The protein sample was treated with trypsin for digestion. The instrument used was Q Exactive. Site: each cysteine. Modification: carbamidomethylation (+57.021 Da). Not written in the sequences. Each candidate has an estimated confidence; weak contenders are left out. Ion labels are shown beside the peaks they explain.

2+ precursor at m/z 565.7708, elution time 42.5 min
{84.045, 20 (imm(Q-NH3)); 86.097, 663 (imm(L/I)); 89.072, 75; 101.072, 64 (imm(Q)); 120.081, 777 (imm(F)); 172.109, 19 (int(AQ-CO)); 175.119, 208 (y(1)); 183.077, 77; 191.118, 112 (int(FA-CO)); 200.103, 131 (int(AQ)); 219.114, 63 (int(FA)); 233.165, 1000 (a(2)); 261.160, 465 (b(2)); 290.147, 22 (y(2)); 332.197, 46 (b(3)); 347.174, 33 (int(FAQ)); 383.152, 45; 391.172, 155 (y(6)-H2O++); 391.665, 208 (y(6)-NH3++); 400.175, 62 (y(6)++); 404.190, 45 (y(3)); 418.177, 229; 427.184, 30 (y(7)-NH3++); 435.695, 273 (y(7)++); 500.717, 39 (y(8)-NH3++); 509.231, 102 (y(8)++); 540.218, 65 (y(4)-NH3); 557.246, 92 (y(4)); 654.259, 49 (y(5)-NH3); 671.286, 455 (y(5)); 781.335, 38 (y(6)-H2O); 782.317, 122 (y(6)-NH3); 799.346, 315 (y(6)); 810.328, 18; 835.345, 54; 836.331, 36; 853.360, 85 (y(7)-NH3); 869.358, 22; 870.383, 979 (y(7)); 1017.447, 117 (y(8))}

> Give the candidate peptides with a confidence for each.
LFAQNH[Oxidation]NDR
P(correct): 0.90
Also possible: none in contention

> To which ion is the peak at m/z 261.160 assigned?
m/z 261.160 represents b(2), namely the first 2 residues (LF), charge 1+.

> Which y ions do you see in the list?
y1, y2, y3, y4, y5, y6, y7 and y8.